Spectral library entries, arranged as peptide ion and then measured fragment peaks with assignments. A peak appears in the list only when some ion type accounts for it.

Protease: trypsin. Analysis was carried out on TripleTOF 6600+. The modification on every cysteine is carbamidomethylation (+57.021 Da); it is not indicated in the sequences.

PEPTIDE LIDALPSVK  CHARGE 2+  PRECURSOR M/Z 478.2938
129.103	1	y1-H2O
199.180	43	a2
227.176	19	b2
229.119	1	internal ID
300.156	1	internal IDA
413.245	7	b4
430.265	13	y4
469.781	3	precursor-NH3^2
526.330	1	b5
543.347	7	y5
614.393	13	y6
729.417	100	y7
842.502	9	y8
Estimated confidence: 99%

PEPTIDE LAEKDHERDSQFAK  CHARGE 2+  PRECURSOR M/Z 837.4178
557.288	63	b5
580.309	42	y5
680.841	63	y11^2
764.362	75	b13^2
828.408	100	precursor-H2O^2
851.442	50	y7
980.464	25	y8
1094.526	50	b9
1117.556	38	y9
1232.542	13	y10
1456.694	11	b12
1489.698	11	y12
Estimated confidence: 99%